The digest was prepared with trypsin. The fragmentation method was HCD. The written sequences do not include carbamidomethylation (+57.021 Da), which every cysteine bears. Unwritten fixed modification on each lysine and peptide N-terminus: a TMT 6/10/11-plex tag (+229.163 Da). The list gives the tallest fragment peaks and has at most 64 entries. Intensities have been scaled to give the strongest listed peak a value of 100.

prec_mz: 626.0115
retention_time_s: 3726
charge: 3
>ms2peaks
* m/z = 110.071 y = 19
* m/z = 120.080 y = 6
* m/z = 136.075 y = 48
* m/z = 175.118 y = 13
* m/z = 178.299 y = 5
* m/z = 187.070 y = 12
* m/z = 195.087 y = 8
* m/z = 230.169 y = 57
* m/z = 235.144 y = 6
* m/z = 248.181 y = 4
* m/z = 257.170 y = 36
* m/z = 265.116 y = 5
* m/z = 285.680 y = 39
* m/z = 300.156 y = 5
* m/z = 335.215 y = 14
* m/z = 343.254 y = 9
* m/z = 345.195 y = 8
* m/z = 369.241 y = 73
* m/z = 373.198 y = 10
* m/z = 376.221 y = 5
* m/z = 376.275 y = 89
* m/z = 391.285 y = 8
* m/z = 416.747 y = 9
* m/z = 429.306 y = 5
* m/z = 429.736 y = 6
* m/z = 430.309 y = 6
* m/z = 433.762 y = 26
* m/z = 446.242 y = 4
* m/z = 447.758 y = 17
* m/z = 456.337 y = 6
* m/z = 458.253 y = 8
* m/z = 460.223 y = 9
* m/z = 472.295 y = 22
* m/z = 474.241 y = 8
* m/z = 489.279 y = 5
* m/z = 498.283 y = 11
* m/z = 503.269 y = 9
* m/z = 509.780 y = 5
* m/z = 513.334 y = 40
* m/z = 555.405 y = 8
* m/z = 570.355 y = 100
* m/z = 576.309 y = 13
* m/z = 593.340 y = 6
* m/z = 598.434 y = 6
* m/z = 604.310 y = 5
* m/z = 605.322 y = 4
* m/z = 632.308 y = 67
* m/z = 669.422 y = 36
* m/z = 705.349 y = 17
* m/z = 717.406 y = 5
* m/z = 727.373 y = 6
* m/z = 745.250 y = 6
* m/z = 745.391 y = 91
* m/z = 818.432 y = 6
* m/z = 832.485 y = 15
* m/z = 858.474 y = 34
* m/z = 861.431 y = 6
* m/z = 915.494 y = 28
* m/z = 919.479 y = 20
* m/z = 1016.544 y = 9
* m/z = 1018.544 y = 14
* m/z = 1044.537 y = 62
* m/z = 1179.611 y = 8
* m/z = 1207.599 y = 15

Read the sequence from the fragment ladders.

The precursor, m/z 626.0115 with charge state 3+, has neutral mass 1875.013 Da.

From the C-terminus, the y series, with water plus one proton (19.018) as its origin:
y1 376.275: +357.257 = K(+229.16)
y2 513.334: +137.059 = H
y3 570.355: +57.021 = G
y4 669.422: +99.067 = V
y5 832.485: +163.063 = Y
y7 1018.544: +186.059 = possibly A + D, or E + G (order not shown)
Last y -> MH+ (whole peptide): 857.48 = a stretch of undetermined residues

Reading from the N-terminal end, the b series starts at a proton (1.007):
b1 345.195: +344.188 = D with the terminal +229.16
b2 446.242: +101.047 = T
b3 503.269: +57.027 = G
b4 632.308: +129.039 = E
b5 745.391: +113.083 = L/I
b6 858.474: +113.083 = L/I
b7 915.494: +57.020 = G
b8 1044.537: +129.043 = E
b9 1207.599: +163.062 = Y

The peptide that matches is DTGELLGEYVGHK, with a calculated mass of 1875.014 Da. The ladders do not distinguish L from I.

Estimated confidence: secure
Labelled peaks:
  376.28 y1
  513.33 y2
  257.17 y2^2+
  570.36 y3
  285.68 y3^2+
  669.42 y4
  335.22 y4^2+
  832.49 y5
  416.75 y5^2+
  1018.54 y7
  509.78 y7^2+
  345.20 b1
  446.24 b2
  503.27 b3
  632.31 b4
  745.39 b5
  858.47 b6
  915.49 b7
  1044.54 b8
  1207.60 b9
  727.37 b5-H2O
  604.31 a4
  1016.54 a8
  1179.61 a9
  187.07 GE internal
  195.09 GH internal
  300.16 GEL internal
  110.07 imm. H
  136.08 imm. Y
  230.17 tag ion